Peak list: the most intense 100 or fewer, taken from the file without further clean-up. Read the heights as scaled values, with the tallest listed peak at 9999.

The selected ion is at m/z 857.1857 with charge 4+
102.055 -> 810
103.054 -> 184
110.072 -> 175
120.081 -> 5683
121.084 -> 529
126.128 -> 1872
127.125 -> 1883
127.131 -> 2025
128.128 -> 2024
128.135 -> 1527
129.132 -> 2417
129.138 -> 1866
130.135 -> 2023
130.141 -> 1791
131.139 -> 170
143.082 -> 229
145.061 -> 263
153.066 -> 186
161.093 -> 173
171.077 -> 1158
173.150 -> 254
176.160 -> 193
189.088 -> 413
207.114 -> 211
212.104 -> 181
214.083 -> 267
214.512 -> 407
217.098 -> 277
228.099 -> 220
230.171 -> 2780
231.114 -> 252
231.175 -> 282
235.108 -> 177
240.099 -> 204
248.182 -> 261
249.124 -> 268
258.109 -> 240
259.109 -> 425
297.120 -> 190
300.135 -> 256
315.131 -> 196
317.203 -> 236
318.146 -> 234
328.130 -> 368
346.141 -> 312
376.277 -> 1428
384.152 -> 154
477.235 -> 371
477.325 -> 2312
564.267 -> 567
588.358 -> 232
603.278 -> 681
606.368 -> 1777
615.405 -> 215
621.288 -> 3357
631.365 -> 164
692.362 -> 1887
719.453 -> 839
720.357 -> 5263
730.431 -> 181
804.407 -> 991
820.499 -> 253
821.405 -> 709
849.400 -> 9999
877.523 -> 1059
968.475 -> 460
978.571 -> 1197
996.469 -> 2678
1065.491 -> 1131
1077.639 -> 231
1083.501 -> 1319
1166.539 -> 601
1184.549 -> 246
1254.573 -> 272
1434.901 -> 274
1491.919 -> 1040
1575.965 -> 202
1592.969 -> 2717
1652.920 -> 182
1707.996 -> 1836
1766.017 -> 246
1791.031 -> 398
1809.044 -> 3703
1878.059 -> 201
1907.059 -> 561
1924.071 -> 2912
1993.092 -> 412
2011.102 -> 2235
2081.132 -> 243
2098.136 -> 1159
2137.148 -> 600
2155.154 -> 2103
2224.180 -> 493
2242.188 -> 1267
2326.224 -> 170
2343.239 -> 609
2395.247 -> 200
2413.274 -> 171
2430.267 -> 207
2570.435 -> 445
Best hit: (tmt)-SC(cam)SGVEFSTSGSSN(deam)TDTGK(tmt)VTGTLETK(tmt)
Reliability: 90%
Chemical formula: C134[13C]12H240N33[15N]3O55S; Bonds covered: 26 of 26; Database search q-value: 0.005; Species: Homo sapiens; Observed mass: 3424.714 Da; Order not fixed by the main ion series: none
Peak labels: 102.055 -> imm E | 120.081 -> imm F | 121.084 -> imm F isotope | 126.128 -> tag reporter | 127.125 -> tag reporter | 127.131 -> tag reporter | 128.128 -> tag reporter | 128.135 -> tag reporter | 129.132 -> tag reporter | 129.138 -> tag reporter | 130.135 -> tag reporter | 130.141 -> tag reporter | 131.139 -> tag reporter | 145.061 -> int. SG | 161.093 -> int. ST-28 | 171.077 -> int. ST-18 | 189.088 -> int. ST | 207.114 -> int. FS-28 | 217.098 -> int. FS-18 | 230.171 -> whole tag | 231.175 -> whole tag isotope | 235.108 -> int. FS | 317.203 -> b1 | 376.277 -> y1 | 477.235 -> b2 | 477.325 -> y2 | 564.267 -> b3 | 588.358 -> y3-18 | 603.278 -> b4-18 | 606.368 -> y3 | 615.405 -> int. TGK(tmt)V | 621.288 -> b4 | 631.365 -> int. DTGK(tmt) | 692.362 -> a5 | 719.453 -> y4 | 720.357 -> b5 | 820.499 -> y5 | 821.405 -> a6 | 849.400 -> b6 | 877.523 -> y6 | 968.475 -> a7 | 978.571 -> y7 | 996.469 -> b7 | 1065.491 -> b8-18 | 1077.639 -> y8 | 1083.501 -> b8 | 1166.539 -> b9-18 | 1184.549 -> b9 | 1434.901 -> y9 | 1491.919 -> y10 | 1592.969 -> y11 | 1707.996 -> y12 | 1791.031 -> y13-18 | 1809.044 -> y13 | 1907.059 -> y14-17 | 1924.071 -> y14 | 1993.092 -> y15-18 | 2011.102 -> y15 | 2098.136 -> y16 | 2137.148 -> y17-18 | 2155.154 -> y17 | 2224.180 -> y18-18 | 2242.188 -> y18 | 2326.224 -> y19-17 | 2343.239 -> y19 | 2430.267 -> y20

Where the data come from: Organism(s): Homo sapiens. Recorded for this sample: strain: iPSC line with NKX2-1 GFP and SFTPC tdTomato reporters; material: iPSC-derived alveolar epithelial type 2 cells; genotype: doxycycline-inducible KRAS G12D in AAVS1; extract: whole proteome; tmt mix: doxycycline vs vehicle. Cleavage enzyme: trypsin. Spectra from Q Exactive HF-X. Multiply charged fragments may be listed at their singly charged m/z, since the data were charge-deconvoluted.